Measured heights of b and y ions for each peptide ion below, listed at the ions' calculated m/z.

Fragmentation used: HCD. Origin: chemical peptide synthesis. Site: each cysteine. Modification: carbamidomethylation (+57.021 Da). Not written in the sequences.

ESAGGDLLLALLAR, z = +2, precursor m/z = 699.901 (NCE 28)
175.119 8 y1
217.082 9 b2
246.156 18 y2
288.119 4 b3
345.140 2 b4
359.240 27 y3
402.162 2 b5
472.324 30 y4
517.189 5 b6
543.361 69 y5
591.864 2 y12 2+
630.273 7 b7
656.445 100 y6
743.357 6 b8
769.529 75 y7
856.441 2 b9
882.614 32 y8
927.478 2 b10
997.640 18 y9
1040.562 1 b11
1054.662 21 y10
1111.683 39 y11
1182.720 17 y12

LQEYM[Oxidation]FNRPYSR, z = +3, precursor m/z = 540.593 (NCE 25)
242.150 15 b2
371.193 3 b3
470.243 3 y7 2+
522.267 2 y4
543.761 4 y8 2+
625.293 16 y9 2+
689.814 100 y10 2+
753.843 23 y11 2+

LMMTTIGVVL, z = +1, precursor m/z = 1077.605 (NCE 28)
231.170 29 y2
245.132 71 b2
376.172 38 b3
477.220 62 b4
578.268 93 b5
691.352 52 b6
748.373 74 b7
847.442 100 b8
946.510 55 b9

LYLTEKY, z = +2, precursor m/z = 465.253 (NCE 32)
277.155 71 b2
310.176 90 y2
439.219 37 y3
540.266 56 y4
653.350 100 y5
816.414 41 y6

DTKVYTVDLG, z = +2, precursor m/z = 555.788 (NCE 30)
189.123 42 y2
217.082 11 b2
304.150 8 y3
345.177 12 b3
354.682 3 b6 2+
404.216 2 b7 2+
444.245 38 b4
461.729 7 b8 2+
504.266 2 y5
607.309 24 b5
667.330 1 y6
708.356 24 b6
807.425 16 b7
922.452 100 b8

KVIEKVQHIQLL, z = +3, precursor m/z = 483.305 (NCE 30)
132.102 56 y1
228.171 8 b2
245.186 32 y2
341.255 6 b3
373.245 2 y3
470.297 5 b4
481.793 27 b8 2+
538.335 60 b9 2+
554.330 2 y9 2+
602.364 100 b10 2+
610.872 6 y10 2+
658.906 26 b11 2+
660.406 2 y11 2+
825.519 3 b7
962.578 3 b8
1075.662 6 b9

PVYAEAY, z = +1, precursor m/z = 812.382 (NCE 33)
182.081 14 y1
197.128 100 b2
253.118 11 y2
360.192 86 b3
382.161 3 y3
431.229 40 b4
560.271 34 b5
616.261 3 y5
631.309 12 b6

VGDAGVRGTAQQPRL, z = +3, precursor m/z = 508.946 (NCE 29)
157.097 6 b2
272.124 5 b3
385.256 3 y3
513.314 2 y4
513.794 1 y9 2+
563.328 2 y10 2+
591.839 16 y11 2+
627.357 29 y12 2+
641.373 1 y5
684.871 35 y13 2+
713.381 100 y14 2+

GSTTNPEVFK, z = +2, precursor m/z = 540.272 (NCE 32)
145.061 7 b2
147.113 18 y1
294.181 31 y2
310.176 4 y5 2+
367.198 2 y6 2+
393.250 17 y3
417.721 1 y7 2+
522.292 6 y4
619.345 100 y5
733.388 37 y6
834.436 29 y7
935.483 8 y8

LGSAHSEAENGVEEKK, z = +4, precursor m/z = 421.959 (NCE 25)
147.113 3 y1
171.113 5 b2
258.145 3 b3
267.150 1 y4 2+
275.208 6 y2
316.684 2 y5 2+
345.195 3 y6 2+
402.217 6 y7 2+
404.250 3 y3
441.701 3 b9 2+
452.885 3 y12 3+
476.564 3 y13 3+
498.723 5 b10 2+
502.256 3 y9 2+
505.574 16 y14 3+
513.574 2 b15 3+
524.581 100 y15 3+
527.233 10 b11 2+
533.293 27 y4
610.294 6 y11 2+
632.361 4 y5
678.823 3 y12 2+
689.383 8 y6
714.342 1 y13 2+
753.353 1 b8
803.426 5 y7
882.395 2 b9